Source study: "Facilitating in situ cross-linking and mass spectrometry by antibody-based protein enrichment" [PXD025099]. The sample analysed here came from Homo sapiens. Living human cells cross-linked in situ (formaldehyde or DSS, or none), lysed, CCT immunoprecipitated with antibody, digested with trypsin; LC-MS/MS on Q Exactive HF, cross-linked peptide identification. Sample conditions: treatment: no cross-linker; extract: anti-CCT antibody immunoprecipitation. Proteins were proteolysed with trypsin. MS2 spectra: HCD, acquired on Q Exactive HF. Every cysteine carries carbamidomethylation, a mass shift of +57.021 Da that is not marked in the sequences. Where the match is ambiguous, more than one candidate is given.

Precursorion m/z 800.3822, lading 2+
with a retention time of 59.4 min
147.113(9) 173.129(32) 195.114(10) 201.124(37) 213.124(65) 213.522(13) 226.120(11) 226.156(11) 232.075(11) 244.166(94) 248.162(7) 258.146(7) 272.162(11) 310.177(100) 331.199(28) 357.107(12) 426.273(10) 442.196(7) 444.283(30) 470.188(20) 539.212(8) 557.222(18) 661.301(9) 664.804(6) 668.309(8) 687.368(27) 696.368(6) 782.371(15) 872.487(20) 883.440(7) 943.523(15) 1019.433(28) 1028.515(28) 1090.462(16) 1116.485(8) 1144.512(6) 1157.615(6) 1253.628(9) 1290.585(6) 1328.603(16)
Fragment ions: 213.12 y2 +PP; 310.18 y3 +P; 668.31 y6 +PTC; 883.44 y8 +SK; 1144.51 y10 +TC; 1328.60 y12 +PS; 664.80 y12++; 201.12 b2 +TV; 272.16 b3 +A; 1290.59 b12; 195.11 y2-H2O; 173.13 a2; 244.17 a3; 226.16 internal KP; 661.30 internal PSTCSK
Best hit: TVAPSTCSKPTCPPP (confidence 99%)
PTMs: only the fixed ones; Precursor error: +4.1 ppm; Matched intensity: 53%; Bonds covered: 7 of 14; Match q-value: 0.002; Neutral mass: 1598.750 Da; Peptide ends: one end was not made by the enzyme